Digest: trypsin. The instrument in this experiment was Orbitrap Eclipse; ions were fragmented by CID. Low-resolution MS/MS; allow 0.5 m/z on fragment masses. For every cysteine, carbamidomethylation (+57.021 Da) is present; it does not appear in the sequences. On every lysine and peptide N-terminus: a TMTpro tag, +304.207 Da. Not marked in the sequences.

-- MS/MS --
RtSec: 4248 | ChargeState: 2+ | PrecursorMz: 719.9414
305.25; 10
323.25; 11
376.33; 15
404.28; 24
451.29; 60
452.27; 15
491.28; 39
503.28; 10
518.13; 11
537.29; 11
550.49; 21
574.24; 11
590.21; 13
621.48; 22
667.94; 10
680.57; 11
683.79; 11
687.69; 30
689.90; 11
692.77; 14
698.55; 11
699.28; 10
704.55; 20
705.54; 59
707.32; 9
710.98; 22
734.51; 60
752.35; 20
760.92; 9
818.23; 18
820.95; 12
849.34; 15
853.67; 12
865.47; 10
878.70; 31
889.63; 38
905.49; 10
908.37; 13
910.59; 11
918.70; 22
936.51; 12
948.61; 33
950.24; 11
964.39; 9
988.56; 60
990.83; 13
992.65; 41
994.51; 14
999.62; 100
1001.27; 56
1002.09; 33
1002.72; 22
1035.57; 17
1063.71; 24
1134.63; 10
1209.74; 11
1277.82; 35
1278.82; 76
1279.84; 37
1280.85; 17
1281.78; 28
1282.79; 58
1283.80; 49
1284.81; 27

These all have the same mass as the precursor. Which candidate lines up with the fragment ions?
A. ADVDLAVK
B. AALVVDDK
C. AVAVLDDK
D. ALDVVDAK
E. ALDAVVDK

A, peptide ADVDLAVK.

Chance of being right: 99%
Fragment assignments:
376.33 → b1
451.29 → y1
452.27 → y1 isotope
491.28 → b2
550.49 → y2
590.21 → b3
621.48 → y3
710.98 → p-18(2+)
734.51 → y4
889.63 → b6
948.61 → y6
988.56 → b7
1063.71 → y7